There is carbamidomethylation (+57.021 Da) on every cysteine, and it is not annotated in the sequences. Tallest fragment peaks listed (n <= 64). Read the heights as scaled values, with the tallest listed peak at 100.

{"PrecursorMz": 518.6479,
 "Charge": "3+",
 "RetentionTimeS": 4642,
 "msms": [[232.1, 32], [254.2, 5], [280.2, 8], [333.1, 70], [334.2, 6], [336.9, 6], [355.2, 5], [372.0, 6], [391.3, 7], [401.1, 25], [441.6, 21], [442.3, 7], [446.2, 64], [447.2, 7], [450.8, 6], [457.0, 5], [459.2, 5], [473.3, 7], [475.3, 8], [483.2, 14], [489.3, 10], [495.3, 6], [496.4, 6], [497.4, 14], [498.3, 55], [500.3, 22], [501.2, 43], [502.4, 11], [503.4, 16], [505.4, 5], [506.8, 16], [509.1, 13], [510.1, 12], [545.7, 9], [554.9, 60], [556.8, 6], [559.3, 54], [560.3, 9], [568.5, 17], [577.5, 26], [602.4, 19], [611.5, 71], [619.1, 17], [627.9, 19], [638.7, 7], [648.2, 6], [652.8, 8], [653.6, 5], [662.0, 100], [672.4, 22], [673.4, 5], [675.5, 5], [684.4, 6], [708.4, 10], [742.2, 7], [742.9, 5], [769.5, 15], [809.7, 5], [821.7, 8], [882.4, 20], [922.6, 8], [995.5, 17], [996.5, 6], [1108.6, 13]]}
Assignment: [Formyl]-ASITPGTILIILTGR
How sure: 0.75
Lower-ranked matches: AS[Formyl]ITPGTILIILTGR 0.10; other 0.15
Positional isomers that this scan does not fully resolve.
Protein: Large ribosomal subunit protein eL6 (RPL6, Q02878)
Measured neutral mass: 1552.922 Da
Assigned peaks (first sequence): y2 = 232.1; y5(2+) = 280.2; y3 = 333.1; y6(2+) = 336.9; b4 = 401.1; y4 = 446.2; y4+i = 447.2; b10-H2O(2+) = 489.3; b10(2+) or b5 = 498.3; y9(2+) = 500.3; b11-H2O(2+) = 545.7; b11(2+) = 554.9; y5 = 559.3; y5+i = 560.3; y11-H2O(2+) = 568.5; y11(2+) = 577.5; b12-H2O(2+) = 602.4; b12(2+) = 611.5; y12-H2O(2+) = 619.1; y12(2+) = 627.9; b13-H2O(2+) = 652.8; b13(2+) = 662.0; y6 = 672.4; y6+i = 673.4; y13(2+) = 684.4; b8 = 769.5; b9 = 882.4; b10 = 995.5; b10+i = 996.5; b11 = 1108.6

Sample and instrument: The sample was obtained from Homo sapiens. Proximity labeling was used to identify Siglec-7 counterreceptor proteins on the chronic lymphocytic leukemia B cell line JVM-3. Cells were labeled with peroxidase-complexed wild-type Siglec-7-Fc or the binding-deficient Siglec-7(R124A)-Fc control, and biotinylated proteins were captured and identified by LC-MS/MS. Recorded for this sample: strain: JVM-3; material: cells; treatment: Siglec-7-Fc bait; extract: streptavidin pull-down of proximity-biotinylated proteins. Cleavage enzyme: trypsin. These are CID spectra acquired on LTQ Orbitrap Elite. MS2 resolution: low (0.5 m/z tolerance).